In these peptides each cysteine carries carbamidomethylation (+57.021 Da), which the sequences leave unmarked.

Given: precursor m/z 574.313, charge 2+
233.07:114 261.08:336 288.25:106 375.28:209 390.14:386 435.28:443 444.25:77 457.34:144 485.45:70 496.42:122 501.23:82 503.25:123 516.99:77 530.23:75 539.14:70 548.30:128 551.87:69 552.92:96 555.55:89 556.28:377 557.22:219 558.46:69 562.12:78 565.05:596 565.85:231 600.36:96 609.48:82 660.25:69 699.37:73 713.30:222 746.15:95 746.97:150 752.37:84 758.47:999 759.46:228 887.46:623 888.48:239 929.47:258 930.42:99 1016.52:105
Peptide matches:
* MEEPLIFLR: 99%
Modifications: none
Chemical formula: C53H86N12O14S
Calculated monoisotopic mass: 1146.6107 Da
Intensity explained: 60%
Bonds covered: 6 of 8
Protein: ER membrane protein complex subunit 1 (CGI_10002987, K1RUM2)
Residues: 283-291
Annotated peaks:
* 233.07 = a2
* 261.08 = b2
* 288.25 = y2
* 390.14 = b3
* 435.28 = y3
* 444.25 = y7^2
* 548.30 = y4
* 565.05 = precursor-18^2
* 600.36 = b5
* 713.30 = b6
* 758.47 = y6
* 759.46 = y6 iso1
* 887.46 = y7
* 888.48 = y7 iso1
* 1016.52 = y8

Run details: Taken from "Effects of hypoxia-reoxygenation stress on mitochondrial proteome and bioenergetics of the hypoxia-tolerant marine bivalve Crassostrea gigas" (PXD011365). Sample species: Magallana gigas. Experimental condition: material: gill mitochondria; extract: phosphoprotein-enriched mitochondrial proteins. Peptides were produced with trypsin as the protease. Expect fragment mass errors of up to 0.5 m/z.